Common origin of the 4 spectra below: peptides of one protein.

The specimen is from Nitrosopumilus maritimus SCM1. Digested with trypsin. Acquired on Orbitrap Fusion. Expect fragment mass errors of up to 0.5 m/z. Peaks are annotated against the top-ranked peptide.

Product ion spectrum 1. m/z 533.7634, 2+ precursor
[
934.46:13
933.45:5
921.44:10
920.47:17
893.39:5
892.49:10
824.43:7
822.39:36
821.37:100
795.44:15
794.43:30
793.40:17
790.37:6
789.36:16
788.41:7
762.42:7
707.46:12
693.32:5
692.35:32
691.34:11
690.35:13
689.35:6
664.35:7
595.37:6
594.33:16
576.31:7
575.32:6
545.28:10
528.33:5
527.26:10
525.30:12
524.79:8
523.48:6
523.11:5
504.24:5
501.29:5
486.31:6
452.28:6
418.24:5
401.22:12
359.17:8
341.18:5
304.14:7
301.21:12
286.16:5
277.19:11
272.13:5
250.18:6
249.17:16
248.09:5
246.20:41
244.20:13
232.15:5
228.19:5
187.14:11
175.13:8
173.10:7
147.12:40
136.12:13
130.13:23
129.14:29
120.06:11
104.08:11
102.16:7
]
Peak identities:
* 120.06 = imm(F)
* 129.14 = a1 or y1-H2O
* 147.12 = y1
* 228.19 = y2-H2O
* 246.20 = y2
* 286.16 = b2
* 401.22 = b3
* 504.24 = y4-H2O
* 524.79 = precursor-H2O++
* 527.26 = b5-H2O
* 545.28 = b5
* 664.35 = a6
* 692.35 = b6
* 693.32 = b6 isotope
* 793.40 = a7
* 821.37 = b7
* 822.39 = b7 isotope
* 892.49 = y8-H2O or a8
* 920.47 = b8
* 921.44 = b8 isotope
Candidates:
  REDGSFEVK | 0.99

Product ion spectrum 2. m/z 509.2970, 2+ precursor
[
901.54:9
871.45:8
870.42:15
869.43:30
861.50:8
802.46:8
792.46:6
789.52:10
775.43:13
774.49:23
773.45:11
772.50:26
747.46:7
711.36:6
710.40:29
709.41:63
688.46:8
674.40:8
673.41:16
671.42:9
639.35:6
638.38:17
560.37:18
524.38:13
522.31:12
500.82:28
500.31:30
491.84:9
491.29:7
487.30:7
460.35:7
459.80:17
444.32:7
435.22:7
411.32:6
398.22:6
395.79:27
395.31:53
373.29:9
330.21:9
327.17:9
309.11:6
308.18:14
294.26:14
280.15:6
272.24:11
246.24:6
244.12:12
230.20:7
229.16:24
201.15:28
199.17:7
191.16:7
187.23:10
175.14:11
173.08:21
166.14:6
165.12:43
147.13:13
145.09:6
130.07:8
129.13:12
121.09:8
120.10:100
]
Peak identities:
* 120.10 = imm(F)
* 175.14 = y1
* 201.15 = a2
* 229.16 = b2
* 272.24 = y2
* 330.21 = b3
* 395.31 = y6++
* 411.32 = y3-NH3
* 459.80 = y7++
* 500.31 = precursor-H2O++
* 524.38 = y4-NH3
* 671.42 = y5-NH3
* 688.46 = y5
* 772.50 = y6-NH3
* 773.45 = y6-NH3 isotope
* 789.52 = y6
* 901.54 = y7-NH3
Candidates:
  VETFLRPR | 0.99

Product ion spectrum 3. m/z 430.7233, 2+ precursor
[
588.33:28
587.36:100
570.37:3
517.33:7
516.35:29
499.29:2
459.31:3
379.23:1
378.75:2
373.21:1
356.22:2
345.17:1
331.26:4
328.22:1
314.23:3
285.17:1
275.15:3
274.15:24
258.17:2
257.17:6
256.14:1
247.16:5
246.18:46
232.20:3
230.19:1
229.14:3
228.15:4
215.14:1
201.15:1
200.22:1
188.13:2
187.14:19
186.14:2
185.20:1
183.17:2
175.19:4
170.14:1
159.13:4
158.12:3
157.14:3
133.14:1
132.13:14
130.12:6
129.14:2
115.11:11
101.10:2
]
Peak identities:
* 157.14 = y1-H2O
* 159.13 = imm(W)
* 175.19 = y1
* 232.20 = y2
* 246.18 = a2
* 274.15 = b2
* 314.23 = y3-NH3
* 331.26 = y3
* 459.31 = y4
* 516.35 = y5
* 517.33 = y5 isotope
* 570.37 = y6-NH3
* 587.36 = y6
* 588.33 = y6 isotope
Candidates:
  SWAGQVGR | 0.99

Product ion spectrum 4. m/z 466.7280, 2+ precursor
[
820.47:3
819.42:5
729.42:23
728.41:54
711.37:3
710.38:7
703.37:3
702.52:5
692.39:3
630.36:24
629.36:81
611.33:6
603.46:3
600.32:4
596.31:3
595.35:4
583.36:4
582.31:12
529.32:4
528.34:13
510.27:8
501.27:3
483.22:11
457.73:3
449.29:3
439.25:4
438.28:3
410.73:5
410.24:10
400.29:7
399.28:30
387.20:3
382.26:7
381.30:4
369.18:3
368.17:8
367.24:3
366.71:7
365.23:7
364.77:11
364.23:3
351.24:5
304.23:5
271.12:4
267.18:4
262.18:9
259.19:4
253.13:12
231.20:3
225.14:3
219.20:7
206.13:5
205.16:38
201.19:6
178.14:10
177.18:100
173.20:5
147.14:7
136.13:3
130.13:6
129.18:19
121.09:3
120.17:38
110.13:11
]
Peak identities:
* 110.13 = imm(H)
* 120.17 = imm(F)
* 129.18 = y1-H2O
* 147.14 = y1
* 177.18 = a2
* 205.16 = b2
* 262.18 = y2
* 304.23 = b3
* 364.77 = y6++
* 381.30 = y3-H2O
* 382.26 = y3-NH3
* 387.20 = b4-H2O
* 399.28 = y3
* 400.29 = y3 isotope
* 438.28 = y7++
* 510.27 = y4-H2O
* 528.34 = y4
* 529.32 = y4 isotope
* 611.33 = y5-H2O
* 629.36 = y5
* 630.36 = y5 isotope
* 710.38 = y6-H2O
* 728.41 = y6
* 729.42 = y6 isotope
Candidates:
  GFVTEHDK | 0.99

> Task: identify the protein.
ferredoxin--NADP(+) reductase (Nmar_0253, A9A321).

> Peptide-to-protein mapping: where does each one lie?
SWAGQVGR (203-210), VETFLRPR (211-218), GFVTEHDK (260-267), REDGSFEVK (268-276).

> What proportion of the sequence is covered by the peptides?
The sequence coverage is 33 of 281 residues, equal to 12%.